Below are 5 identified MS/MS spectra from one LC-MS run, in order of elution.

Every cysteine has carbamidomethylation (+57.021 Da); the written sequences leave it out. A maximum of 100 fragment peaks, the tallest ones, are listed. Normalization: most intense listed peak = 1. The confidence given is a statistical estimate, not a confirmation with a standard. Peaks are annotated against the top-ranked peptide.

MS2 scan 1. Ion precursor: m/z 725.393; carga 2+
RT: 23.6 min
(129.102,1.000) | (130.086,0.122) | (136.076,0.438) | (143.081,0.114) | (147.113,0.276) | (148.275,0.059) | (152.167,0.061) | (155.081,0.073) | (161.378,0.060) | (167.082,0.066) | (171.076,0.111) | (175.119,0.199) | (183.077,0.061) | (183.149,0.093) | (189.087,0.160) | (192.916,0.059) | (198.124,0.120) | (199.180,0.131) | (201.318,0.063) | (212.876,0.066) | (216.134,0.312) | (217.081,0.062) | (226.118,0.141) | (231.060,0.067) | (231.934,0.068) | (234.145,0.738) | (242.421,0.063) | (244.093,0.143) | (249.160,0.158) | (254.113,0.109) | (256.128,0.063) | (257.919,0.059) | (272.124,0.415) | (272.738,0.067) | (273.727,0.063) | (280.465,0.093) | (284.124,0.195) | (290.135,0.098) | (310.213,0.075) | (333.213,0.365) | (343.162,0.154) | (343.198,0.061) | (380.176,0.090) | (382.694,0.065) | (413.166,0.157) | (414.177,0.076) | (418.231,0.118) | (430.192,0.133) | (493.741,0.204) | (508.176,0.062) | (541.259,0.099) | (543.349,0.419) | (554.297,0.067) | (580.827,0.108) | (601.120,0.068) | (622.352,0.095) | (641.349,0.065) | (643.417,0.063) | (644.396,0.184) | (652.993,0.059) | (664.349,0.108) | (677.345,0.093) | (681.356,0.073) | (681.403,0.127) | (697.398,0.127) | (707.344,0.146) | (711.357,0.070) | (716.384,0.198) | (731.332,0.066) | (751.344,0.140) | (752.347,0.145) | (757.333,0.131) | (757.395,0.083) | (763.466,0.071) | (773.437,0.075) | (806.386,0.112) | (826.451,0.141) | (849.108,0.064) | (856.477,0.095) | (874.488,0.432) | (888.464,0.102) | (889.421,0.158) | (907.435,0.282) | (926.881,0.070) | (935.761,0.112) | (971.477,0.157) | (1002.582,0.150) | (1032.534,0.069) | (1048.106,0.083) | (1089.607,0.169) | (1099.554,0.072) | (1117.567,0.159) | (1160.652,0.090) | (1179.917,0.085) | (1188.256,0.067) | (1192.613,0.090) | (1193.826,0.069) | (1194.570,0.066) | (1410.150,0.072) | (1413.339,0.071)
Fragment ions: 147.11 -> y1+ | 234.15 -> y2+ | 333.21 -> y3+ | 543.35 -> y5+ | 644.40 -> y6+ | 773.44 -> y7+ | 874.49 -> y8+ | 1002.58 -> y9+ | 1089.61 -> y10+ | 1160.65 -> y11+ | 580.83 -> y11++ | 189.09 -> b2+ | 290.14 -> b3+ | 677.35 -> b7+ | 806.39 -> b8+ | 907.44 -> b9+ | 1117.57 -> b11+ | 129.10 -> y1-H2O+ | 130.09 -> y1-NH3+ | 216.13 -> y2-H2O+ | 856.48 -> y8-H2O+ | 622.35 -> y12-H2O++ | 171.08 -> b2-H2O+ | 272.12 -> b3-H2O+ | 343.16 -> b4-H2O+ | 430.19 -> b5-H2O+ | 889.42 -> b9-H2O+ | 493.74 -> b10-H2O++ | 1099.55 -> b11-H2O+ | 716.38 -> p-H2O++ | 310.21 -> PIV internal
Ranking:
  STTASKTETPIVSK, 99%
Molecular formula: C61H108N16O24
Backbone bonds with an ion: 11 of 13
Protein's organism: Homo sapiens
Neutral mass: 1448.771 Da

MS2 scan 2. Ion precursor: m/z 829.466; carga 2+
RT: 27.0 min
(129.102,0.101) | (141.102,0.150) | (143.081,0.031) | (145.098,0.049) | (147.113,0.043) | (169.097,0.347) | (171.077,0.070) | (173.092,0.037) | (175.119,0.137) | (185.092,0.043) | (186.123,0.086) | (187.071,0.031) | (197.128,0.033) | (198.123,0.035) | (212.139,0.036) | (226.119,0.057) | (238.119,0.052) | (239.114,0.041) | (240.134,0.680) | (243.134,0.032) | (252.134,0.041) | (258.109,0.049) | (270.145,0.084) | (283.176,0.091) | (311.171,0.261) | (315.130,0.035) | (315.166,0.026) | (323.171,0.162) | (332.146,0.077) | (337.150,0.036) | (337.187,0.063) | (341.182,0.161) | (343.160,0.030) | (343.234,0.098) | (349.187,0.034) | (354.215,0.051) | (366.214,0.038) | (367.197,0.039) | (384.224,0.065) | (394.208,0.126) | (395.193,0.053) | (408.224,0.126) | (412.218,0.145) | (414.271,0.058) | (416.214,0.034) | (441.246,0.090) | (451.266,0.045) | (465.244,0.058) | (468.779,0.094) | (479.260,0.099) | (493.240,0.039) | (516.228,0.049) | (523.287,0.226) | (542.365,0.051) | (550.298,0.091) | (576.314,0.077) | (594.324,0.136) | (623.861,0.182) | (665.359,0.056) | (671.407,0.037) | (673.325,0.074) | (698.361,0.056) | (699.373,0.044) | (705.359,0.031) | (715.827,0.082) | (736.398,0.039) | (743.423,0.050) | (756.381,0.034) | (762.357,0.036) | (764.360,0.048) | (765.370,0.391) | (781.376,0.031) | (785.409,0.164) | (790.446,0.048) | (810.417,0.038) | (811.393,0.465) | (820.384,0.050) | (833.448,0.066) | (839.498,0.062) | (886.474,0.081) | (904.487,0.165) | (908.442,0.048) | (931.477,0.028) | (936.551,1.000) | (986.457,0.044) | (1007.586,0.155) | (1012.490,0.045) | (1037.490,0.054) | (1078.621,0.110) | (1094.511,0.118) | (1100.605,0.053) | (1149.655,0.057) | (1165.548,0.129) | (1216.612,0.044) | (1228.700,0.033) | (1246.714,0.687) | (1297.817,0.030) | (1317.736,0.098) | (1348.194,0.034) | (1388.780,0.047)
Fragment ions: 147.11 -> y1+ | 343.23 -> y3+ | 414.27 -> y4+ | 542.37 -> y5+ | 671.41 -> y6+ | 839.50 -> y8+ | 936.55 -> y9+ | 468.78 -> y9++ | 1007.59 -> y10+ | 1078.62 -> y11+ | 1149.66 -> y12+ | 1246.71 -> y13+ | 623.86 -> y13++ | 1388.78 -> y15+ | 743.42 -> y16++ | 173.09 -> b2+ | 270.15 -> b3+ | 341.18 -> b4+ | 412.22 -> b5+ | 129.10 -> y1-H2O+ | 1228.70 -> y13-H2O+ | 252.13 -> b3-H2O+ | 323.17 -> b4-H2O+ | 394.21 -> b5-H2O+ | 698.36 -> b16-NH3++ | 145.10 -> a2+ | 384.22 -> a5+ | 240.13 -> APA internal | 311.17 -> APAA internal | 337.19 -> PAAP internal | 395.19 -> PPAE internal | 408.22 -> PAAPA internal | 479.26 -> PAAPAA internal | 523.29 -> PPAEK internal | 594.32 -> PPAEKA internal
Ranking:
  TAPAAPAAAPPAEKAPVK, 99%
Molecular formula: C75H124N20O22
Backbone bonds with an ion: 14 of 17
Protein's organism: Homo sapiens
Neutral mass: 1656.917 Da

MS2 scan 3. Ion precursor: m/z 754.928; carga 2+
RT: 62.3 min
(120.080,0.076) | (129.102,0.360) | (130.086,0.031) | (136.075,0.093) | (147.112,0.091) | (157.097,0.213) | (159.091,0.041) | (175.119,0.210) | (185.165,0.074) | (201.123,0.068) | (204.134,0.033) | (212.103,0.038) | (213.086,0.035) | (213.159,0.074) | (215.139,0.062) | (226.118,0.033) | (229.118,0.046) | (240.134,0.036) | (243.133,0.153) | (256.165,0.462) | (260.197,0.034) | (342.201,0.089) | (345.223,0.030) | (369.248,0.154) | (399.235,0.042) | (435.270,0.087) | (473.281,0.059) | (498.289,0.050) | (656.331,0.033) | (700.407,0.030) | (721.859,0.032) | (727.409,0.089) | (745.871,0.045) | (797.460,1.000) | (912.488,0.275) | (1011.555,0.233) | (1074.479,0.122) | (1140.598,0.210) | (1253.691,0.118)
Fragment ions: 175.12 -> y1+ | 345.22 -> y3+ | 473.28 -> y4+ | 700.41 -> y6+ | 797.46 -> y7+ | 399.24 -> y7++ | 912.49 -> y8+ | 1011.56 -> y9+ | 1140.60 -> y10+ | 1253.69 -> y11+ | 157.10 -> b1+ | 256.17 -> b2+ | 369.25 -> b3+ | 498.29 -> b4+ | 129.10 -> a1+ | 185.17 -> VL-CO internal | 201.12 -> EV-CO internal | 212.10 -> PN internal | 213.09 -> DP internal | 213.16 -> VL internal | 215.14 -> LE-CO internal | 229.12 -> EV internal | 243.13 -> LE internal | 342.20 -> VLE internal
Ranking:
  (carb)-LVLEVDPNIQAVR, 99%
Molecular formula: C66H113N19O21
Backbone bonds with an ion: 10 of 12
Protein's organism: Homo sapiens
Neutral mass: 1507.841 Da

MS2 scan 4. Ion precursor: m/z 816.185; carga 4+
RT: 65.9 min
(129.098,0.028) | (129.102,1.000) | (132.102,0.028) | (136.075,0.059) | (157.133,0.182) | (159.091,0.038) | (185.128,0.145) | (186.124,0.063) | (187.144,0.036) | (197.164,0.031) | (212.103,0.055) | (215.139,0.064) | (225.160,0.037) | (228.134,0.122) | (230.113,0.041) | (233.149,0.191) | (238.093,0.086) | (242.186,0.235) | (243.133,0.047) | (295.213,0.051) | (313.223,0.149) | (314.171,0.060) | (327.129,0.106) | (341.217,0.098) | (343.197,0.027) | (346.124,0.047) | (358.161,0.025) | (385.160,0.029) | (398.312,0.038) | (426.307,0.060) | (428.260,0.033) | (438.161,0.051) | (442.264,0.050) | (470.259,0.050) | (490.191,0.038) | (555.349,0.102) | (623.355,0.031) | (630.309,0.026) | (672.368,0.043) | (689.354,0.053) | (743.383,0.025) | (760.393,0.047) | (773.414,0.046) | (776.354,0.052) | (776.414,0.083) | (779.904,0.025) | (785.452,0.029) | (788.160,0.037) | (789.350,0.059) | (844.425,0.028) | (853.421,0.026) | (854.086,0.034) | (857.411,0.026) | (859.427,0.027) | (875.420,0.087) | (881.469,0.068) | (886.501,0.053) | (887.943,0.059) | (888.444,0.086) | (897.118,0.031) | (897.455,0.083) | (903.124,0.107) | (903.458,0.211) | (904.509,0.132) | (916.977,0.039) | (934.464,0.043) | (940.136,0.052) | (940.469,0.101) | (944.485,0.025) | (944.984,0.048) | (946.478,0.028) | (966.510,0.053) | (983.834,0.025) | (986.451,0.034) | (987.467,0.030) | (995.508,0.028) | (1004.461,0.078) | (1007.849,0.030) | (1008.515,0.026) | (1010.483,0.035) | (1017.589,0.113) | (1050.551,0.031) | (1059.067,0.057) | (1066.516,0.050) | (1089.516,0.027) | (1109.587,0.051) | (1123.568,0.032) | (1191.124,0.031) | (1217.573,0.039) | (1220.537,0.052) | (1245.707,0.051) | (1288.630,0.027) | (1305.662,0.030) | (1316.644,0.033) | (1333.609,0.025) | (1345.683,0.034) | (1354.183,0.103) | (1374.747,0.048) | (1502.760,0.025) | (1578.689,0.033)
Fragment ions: 132.10 -> y1+ | 233.15 -> y2+ | 776.41 -> y7+ | 904.51 -> y8+ | 1017.59 -> y9+ | 1245.71 -> y11+ | 623.36 -> y11++ | 1374.75 -> y12+ | 916.98 -> y16++ | 966.51 -> y17++ | 1059.07 -> y19++ | 1109.59 -> y20++ | 1191.12 -> y21++ | 1305.66 -> y23++ | 1354.18 -> y24++ | 903.12 -> y24+++ | 983.83 -> y26+++ | 242.19 -> b2+ | 313.22 -> b3+ | 426.31 -> b4+ | 555.35 -> b5+ | 881.47 -> b8+ | 887.94 -> b16++ | 944.49 -> b17++ | 1066.52 -> b19++ | 215.14 -> y2-H2O+ | 343.20 -> y3-H2O+ | 630.31 -> y6-H2O+ | 886.50 -> y8-H2O+ | 1050.55 -> y19-NH3++ | 1345.68 -> y24-NH3++ | 225.16 -> b2-NH3+ | 295.21 -> b3-H2O+ | 398.31 -> a4+ | 314.17 -> AIE internal | 327.13 -> PND internal | 346.12 -> SEE internal | 358.16 -> IED internal | 442.26 -> KAIE internal | 490.19 -> PNDY internal | 136.08 -> immonium Y | 888.44 -> b16++ 13C | 903.46 -> y24+++ 13C | 944.98 -> b17++ 13C
Ranking:
  LKAIEPNDYTGKVSEEIEDIIKKGETQTL, 99%
Molecular formula: C143H237N35O51
Backbone bonds with an ion: 19 of 28
Protein's organism: Homo sapiens
Neutral mass: 3260.711 Da

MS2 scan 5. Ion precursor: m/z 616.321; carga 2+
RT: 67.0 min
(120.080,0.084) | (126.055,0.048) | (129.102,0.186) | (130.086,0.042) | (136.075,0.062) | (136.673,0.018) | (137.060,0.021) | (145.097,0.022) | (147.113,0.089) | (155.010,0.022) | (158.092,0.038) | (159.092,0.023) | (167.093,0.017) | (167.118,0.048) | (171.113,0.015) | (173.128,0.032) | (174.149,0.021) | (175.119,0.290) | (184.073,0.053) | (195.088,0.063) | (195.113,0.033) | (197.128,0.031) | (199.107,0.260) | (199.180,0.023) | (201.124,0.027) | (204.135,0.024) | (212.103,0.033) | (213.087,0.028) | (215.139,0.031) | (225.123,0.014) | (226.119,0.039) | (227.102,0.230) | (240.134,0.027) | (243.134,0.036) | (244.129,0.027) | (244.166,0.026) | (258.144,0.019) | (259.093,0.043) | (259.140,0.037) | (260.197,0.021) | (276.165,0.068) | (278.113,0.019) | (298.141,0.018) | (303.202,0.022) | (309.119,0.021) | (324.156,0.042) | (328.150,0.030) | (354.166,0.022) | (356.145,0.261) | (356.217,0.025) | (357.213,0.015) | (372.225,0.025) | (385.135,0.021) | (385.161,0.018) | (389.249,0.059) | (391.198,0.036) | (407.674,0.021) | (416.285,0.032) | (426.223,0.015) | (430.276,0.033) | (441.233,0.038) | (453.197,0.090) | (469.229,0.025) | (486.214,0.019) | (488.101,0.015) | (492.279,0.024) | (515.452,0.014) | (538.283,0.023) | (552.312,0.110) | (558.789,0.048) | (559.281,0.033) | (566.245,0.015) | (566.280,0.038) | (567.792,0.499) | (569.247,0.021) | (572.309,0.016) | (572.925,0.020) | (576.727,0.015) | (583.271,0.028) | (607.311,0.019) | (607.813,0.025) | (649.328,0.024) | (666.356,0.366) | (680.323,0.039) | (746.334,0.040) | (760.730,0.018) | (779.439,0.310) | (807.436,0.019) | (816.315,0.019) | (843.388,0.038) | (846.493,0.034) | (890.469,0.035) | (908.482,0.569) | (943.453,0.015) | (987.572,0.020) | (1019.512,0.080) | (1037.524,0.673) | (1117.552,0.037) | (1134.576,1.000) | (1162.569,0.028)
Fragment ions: 175.12 -> y1+ | 276.17 -> y2+ | 389.25 -> y3+ | 552.31 -> y4+ | 666.36 -> y5+ | 779.44 -> y6+ | 908.48 -> y7+ | 1037.52 -> y8+ | 1134.58 -> y9+ | 567.79 -> y9++ | 195.11 -> b2+ | 324.16 -> b3+ | 453.20 -> b4+ | 566.28 -> b5+ | 680.32 -> b6+ | 843.39 -> b7+ | 158.09 -> y1-NH3+ | 259.14 -> y2-NH3+ | 372.23 -> y3-NH3+ | 649.33 -> y5-NH3+ | 890.47 -> y7-H2O+ | 1019.51 -> y8-H2O+ | 1117.55 -> y9-NH3+ | 558.79 -> y9-H2O++ | 559.28 -> y9-NH3++ | 167.12 -> a2+ | 538.28 -> a5+ | 607.31 -> p-H2O++ | 197.13 -> LT-H2O internal | 199.11 -> PE-CO internal | 215.14 -> LT internal | 225.12 -> EI-H2O internal | 227.10 -> PE internal | 243.13 -> EI internal | 259.09 -> EE internal | 278.11 -> NY internal | 356.15 -> PEE internal | 391.20 -> INY internal | 469.23 -> PEEI internal | 583.27 -> PEEIN internal | 746.33 -> PEEINY internal | 136.08 -> immonium Y | 607.81 -> p-H2O++ 13C
Ranking:
  PPEEINYLTR, 99%
Molecular formula: C55H86N14O18
Backbone bonds with an ion: 9 of 9
Protein's organism: Homo sapiens
Neutral mass: 1230.627 Da

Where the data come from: Taxonomy: Homo sapiens. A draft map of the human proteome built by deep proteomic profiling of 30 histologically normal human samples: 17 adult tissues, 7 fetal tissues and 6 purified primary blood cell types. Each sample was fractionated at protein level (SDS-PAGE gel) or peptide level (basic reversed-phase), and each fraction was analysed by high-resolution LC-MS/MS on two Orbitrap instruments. Sample conditions: clinical group: histologically normal; time: fetal; material: testis; extract: basic reversed-phase peptide fractionation; method: basic reversed-phase fractionation, LTQ Orbitrap Elite; fraction: 09. The technique used to fragment the peptides was HCD.